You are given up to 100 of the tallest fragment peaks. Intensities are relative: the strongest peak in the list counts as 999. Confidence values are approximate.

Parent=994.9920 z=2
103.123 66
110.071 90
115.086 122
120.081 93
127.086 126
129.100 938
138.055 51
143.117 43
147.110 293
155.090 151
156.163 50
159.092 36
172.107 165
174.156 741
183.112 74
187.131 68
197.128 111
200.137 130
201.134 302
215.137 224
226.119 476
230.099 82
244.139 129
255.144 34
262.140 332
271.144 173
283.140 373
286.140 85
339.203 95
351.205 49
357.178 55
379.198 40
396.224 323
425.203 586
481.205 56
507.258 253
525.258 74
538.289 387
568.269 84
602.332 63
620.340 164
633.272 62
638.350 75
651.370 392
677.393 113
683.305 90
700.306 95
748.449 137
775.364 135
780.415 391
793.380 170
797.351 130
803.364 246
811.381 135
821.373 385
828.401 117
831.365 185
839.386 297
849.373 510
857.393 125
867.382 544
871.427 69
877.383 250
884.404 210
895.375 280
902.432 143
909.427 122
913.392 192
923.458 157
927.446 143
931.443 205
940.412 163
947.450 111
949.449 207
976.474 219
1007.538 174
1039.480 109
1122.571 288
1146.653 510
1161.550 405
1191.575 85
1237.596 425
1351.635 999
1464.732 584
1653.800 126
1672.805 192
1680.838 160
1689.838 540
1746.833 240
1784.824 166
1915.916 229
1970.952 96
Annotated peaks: y2 +DK at 262.140, y3 +Y at 425.203, y4 +L at 538.289, y5 +L at 651.370, y6 +E at 780.415, y8 +QV at 1007.538, y9 +D at 1122.571, y10 +D at 1237.596, y11 +N at 1351.635, y12 +L at 1464.732, y14 +PQ at 1689.838, y15 +G at 1746.833, b5 at 525.258, b6 +L at 638.350, y14-NH3 at 1672.805, b4-H2O at 379.198, b5-H2O at 507.258, b6-H2O at 620.340, b11-H2O at 1191.575, a2 at 215.137, int(GPQ) at 283.140, int(PQL) at 339.203, int(QVE) at 357.178, int(LGPQ) at 396.224, int(PQLND) at 568.269, int(PQLNDD) at 683.305
First choice: ELGPQLNDDQVELLYDK
How sure: 0.99
Calculated mass: 1987.9739 Da
Backbone bonds with an ion: 12 of 16
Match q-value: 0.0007
Measured neutral mass: 1987.969 Da
Order taken from the database: E1-L2, P4-Q5, Q10-V11, D16-K17

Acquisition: Digested with trypsin.